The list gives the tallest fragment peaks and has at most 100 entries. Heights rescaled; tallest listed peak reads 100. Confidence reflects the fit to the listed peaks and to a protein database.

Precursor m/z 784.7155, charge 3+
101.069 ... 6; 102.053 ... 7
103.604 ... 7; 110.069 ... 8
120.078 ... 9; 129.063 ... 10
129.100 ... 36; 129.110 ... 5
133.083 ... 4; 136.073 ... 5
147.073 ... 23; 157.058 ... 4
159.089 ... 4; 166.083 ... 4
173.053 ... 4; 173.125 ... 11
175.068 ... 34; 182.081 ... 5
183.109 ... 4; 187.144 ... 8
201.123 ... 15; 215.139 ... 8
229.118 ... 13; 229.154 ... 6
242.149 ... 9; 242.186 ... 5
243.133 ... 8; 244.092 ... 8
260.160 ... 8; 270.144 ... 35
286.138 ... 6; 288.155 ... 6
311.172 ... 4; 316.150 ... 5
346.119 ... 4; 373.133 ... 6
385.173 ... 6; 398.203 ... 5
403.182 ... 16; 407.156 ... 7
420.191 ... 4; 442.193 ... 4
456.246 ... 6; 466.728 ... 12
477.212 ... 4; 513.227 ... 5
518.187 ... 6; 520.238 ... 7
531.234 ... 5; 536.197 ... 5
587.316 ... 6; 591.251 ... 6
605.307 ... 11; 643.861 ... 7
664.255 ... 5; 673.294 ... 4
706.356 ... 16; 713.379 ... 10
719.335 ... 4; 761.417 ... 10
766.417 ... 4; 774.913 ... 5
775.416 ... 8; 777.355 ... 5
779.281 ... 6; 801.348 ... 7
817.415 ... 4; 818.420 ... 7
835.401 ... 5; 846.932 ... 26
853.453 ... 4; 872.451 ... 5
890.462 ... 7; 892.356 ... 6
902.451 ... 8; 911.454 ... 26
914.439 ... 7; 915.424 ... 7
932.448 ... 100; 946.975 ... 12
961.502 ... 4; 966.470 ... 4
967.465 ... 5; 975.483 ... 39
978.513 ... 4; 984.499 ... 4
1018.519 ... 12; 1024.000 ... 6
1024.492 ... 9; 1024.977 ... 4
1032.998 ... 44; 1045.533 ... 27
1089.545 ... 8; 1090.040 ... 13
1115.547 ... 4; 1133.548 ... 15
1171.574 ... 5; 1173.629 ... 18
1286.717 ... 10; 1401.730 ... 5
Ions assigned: 260.160 [y2] | 420.191 [y3] | 477.212 [y4] | 605.307 [y5] | 706.356 [y6] | 835.401 [y7] | 932.448 [y8] | 466.728 [y8 2+] | 1045.533 [y9] | 1173.629 [y10] | 587.316 [y10 2+] | 1286.717 [y11] | 643.861 [y11 2+] | 1401.730 [y12] | 774.913 [y13 2+] | 818.420 [y14 2+] | 846.932 [y15 2+] | 911.454 [y16 2+] | 946.975 [y17 2+] | 975.483 [y18 2+] | 1032.998 [y19 2+] | 1089.545 [y20 2+] | 175.068 [b2] | 288.155 [b3] | 403.182 [b4] | 242.149 [y2-H2O] | 243.133 [y2-NH3] | 914.439 [y8-H2O] | 915.424 [y8-NH3] | 902.451 [y16-H2O 2+] | 966.470 [y18-H2O 2+] | 1024.000 [y19-H2O 2+] | 1024.492 [y19-NH3 2+] | 157.058 [b2-H2O] | 270.144 [b3-H2O] | 385.173 [b4-H2O] | 442.193 [b5-H2O] | 513.227 [b6-H2O] | 201.123 [internal SL] | 229.118 [internal LD] | 242.186 [internal IK] | 244.092 [internal DGA] | 286.138 [internal LDG] | 316.150 [internal SLD] | 346.119 [internal GC(+57.02)Q] | 373.133 [internal DGAE] | 407.156 [internal GSFD] | 456.246 [internal PETK] | 673.294 [internal PETKGC(+57.02)] | 120.078 [imm(F)] | 775.416 [y13 2+ M+1] | 1090.040 [y20 2+ M+1]
Proposed sequence: SSLDGAEGSFDIKLPETKGC(+57.02)QL 0.99
Molecular formula: C100H162N26O37S; Calculated mass: 2351.1315 Da; Matched intensity: 67%; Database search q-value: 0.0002; Organism: Homo sapiens; Order taken from the database: Q21-L22

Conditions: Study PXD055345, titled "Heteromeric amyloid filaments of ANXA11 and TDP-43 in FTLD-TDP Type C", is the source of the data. The biological source of the sample is Homo sapiens. Conditions of this sample: material: prefrontal cortex, sarkosyl-insoluble filament extract; clinical group: FTLD-TDP type C; extract: sarkosyl-insoluble, chymotrypsin digest; fraction: 4. The protease here was chymotrypsin. Fragmentation by HCD; spectra measured on Q Exactive Plus.